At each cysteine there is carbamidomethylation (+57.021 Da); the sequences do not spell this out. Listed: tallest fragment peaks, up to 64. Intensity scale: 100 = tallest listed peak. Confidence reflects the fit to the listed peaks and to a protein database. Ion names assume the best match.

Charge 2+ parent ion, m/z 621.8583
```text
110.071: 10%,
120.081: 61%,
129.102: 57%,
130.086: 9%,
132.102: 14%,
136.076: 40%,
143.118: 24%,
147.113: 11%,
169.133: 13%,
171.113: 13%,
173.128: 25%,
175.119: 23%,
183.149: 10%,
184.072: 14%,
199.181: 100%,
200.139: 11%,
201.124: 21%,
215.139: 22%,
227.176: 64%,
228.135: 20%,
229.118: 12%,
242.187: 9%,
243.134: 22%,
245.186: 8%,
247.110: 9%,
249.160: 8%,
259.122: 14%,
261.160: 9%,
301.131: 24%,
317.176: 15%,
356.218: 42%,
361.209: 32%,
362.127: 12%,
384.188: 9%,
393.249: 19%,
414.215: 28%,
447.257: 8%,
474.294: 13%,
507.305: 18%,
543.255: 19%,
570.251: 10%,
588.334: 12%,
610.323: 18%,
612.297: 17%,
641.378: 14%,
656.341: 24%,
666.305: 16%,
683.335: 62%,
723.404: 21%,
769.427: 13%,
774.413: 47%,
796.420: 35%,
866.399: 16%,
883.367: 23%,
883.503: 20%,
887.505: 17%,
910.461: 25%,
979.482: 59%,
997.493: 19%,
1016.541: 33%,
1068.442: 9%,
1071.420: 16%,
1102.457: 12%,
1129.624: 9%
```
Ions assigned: y3 at 361.209 | y4 at 474.294 | y5 at 588.334 | y6 at 774.413 | y7 at 887.505 | y8 at 1016.541 | y9 at 1129.624 | b2 at 227.176 | b3 at 356.218 | b6 at 769.427 | a2 at 199.181 | internal IWN at 414.215 | internal EIWN at 543.255
Candidate: LLEIWNIKVD
Confidence in the match: 99%
Molecular formula: C59H95N13O16; Calculated monoisotopic mass: 1241.7020 Da; Explained intensity: 30%; Residues the ladder does not order: K8-D10

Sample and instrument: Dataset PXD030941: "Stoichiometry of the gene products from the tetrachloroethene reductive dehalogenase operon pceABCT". Digestion enzyme: trypsin. Note that the instrument was Orbitrap Exploris 480.